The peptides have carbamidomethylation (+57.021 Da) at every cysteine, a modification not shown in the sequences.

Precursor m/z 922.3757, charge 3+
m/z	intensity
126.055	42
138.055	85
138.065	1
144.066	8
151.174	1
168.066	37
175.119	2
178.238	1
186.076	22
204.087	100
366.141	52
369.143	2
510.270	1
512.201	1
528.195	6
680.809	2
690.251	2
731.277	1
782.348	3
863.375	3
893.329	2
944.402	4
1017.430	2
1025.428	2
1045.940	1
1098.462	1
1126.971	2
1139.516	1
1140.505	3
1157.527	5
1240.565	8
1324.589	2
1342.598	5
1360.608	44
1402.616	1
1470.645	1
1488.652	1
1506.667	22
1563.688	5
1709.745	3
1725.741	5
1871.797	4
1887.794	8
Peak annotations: 138.055 is oxonium HexNAc fragment | 144.066 is oxonium HexNAc fragment | 168.066 is oxonium HexNAc-2H2O | 175.119 is y1 | 186.076 is oxonium HexNAc-H2O | 204.087 is oxonium HexNAc | 366.141 is oxonium HexHexNAc | 369.143 is b3-H2O | 510.270 is y4 | 512.201 is oxonium HexHexNAcFuc | 528.195 is oxonium Hex2HexNAc | 680.809 is Y1++ | 782.348 is Y2++ | 863.375 is Y3++ | 944.402 is Y4++ | 1025.428 is Y5++ | 1157.527 is Y0 | 1360.608 is Y1 | 1506.667 is Y1+Fuc | 1563.688 is Y2 | 1709.745 is Y2+Fuc | 1725.741 is Y3 | 1887.794 is Y4
Call: EEQFN[Glycan:HexNAc4Hex4Fuc1]STFR via the M+1 peak
Assignment confidence: 90%
Alternative assignments: n/a
Modified residues: an N-glycan of composition HexNAc4Hex4Fuc1 on N5
Elemental formula: C112H174N18O62
Theoretical neutral mass: 2763.1016 Da
Intensity explained: 84%
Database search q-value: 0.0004
Taxon: Homo sapiens
Neutral mass: 2764.105 Da (M+1 peak)

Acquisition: The sample was sourced from Homo sapiens. Recorded for this sample: material: blood plasma, purified IgG; clinical group: prostate carcinoma; extract: HILIC N-glycopeptide enrichment. The protease here was trypsin. Fragment spectra were generated by HCD and measured on Orbitrap Fusion Lumos.